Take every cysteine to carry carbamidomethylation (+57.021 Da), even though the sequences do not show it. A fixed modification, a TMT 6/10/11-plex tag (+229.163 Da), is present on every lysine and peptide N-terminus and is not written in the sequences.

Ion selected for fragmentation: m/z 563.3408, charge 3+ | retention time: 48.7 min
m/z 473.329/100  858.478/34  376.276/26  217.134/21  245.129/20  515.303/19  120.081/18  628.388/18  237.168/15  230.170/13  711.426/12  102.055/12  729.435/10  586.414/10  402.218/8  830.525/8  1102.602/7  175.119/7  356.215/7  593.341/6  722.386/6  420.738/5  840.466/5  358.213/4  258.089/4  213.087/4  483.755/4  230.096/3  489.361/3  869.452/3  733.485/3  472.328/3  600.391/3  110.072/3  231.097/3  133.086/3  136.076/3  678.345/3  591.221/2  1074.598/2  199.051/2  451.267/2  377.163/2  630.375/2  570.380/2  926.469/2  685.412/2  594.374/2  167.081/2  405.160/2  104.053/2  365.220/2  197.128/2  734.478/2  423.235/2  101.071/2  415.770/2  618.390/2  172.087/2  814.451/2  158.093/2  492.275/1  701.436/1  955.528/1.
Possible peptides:
1. GDLITEPFLPK (0.99)
Calculated monoisotopic mass: 1686.9962 Da
Precursor error: +2.6 ppm
Explained intensity: 77%
Backbone bonds with an ion: 9 of 10
Species: Rattus norvegicus
Fragment annotation: 376.276 is y1, 473.329 is y2, 237.168 is y2++, 586.414 is y3, 733.485 is y4, 415.770 is y5++, 402.218 is b2, 515.303 is b3, 628.388 is b4, 729.435 is b5, 858.478 is b6, 955.528 is b7, 1102.602 is b8, 711.426 is b5-H2O, 840.466 is b6-H2O, 600.391 is a4, 701.436 is a5, 1074.598 is a8, 213.087 is internal TE-H2O, 217.134 is internal PF-CO, 231.097 is internal TE, 245.129 is internal PF, 358.213 is internal PFL, 102.055 is immonium E, 120.081 is immonium F, 230.170 is tag ion

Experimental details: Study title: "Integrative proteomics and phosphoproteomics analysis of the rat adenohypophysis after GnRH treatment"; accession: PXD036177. Sample: Rattus norvegicus. The sample: material: adenohypophysis; multiplexed conditions: negative control and GnRH (gonadorelin) treated. Protease used: trypsin. Fragmentation: HCD; instrument: Q Exactive HF.